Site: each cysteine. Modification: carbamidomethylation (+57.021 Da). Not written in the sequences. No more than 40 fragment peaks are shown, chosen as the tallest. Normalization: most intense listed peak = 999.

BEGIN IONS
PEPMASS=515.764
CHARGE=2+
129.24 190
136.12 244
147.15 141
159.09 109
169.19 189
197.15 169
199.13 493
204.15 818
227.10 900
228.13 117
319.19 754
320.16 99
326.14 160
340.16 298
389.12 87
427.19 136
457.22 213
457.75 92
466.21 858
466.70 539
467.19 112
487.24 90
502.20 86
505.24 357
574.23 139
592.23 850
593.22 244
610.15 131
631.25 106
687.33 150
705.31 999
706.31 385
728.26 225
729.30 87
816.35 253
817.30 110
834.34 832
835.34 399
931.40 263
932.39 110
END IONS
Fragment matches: 705.31 is y6, 466.21 is y8(2+), 592.23 is y5, 834.34 is y7, 204.15 is y2, 319.19 is y3, 835.34 is y7 M+1, 706.31 is y6 M+1, 505.24 is y4, 931.40 is y8, 816.35 is y7-18, 593.22 is y5 M+1, 457.22 is y8-18(2+), 169.19 is a2, 197.15 is b2, 326.14 is b3, 687.33 is y6-18, 147.15 is y1, 574.23 is y5-18, 817.30 is y7-18 M+1, 932.39 is y8 M+1, 159.09 is W immonium, 487.24 is y4-18
Potential peptides:
1. VPEISWN(+0.98)GK 99%
PTMs: deamidation on N7
Calculated mass: 1029.5131 Da
Explained intensity: 69%
Bonds covered: 8 of 8
Source protein: LSU ribosomal protein L25P (Tery_3283, Q10ZC9)
Position in protein: 65-73
Organism: Trichodesmium erythraeum
Measured neutral mass: 1029.513 Da
Order taken from the database: none

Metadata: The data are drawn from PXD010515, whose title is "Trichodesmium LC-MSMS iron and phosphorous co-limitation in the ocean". Source organism: Trichodesmium erythraeum IMS101. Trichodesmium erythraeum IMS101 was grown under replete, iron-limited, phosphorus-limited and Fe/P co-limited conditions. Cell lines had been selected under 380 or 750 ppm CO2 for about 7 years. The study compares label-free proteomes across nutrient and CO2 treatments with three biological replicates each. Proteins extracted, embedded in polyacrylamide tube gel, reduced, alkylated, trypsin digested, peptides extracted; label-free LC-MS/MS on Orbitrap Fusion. Conditions of this sample: strain: IMS101. Proteins were proteolysed with trypsin. Data acquired on Orbitrap Fusion. The fragment scans are low resolution (about ±0.5 m/z).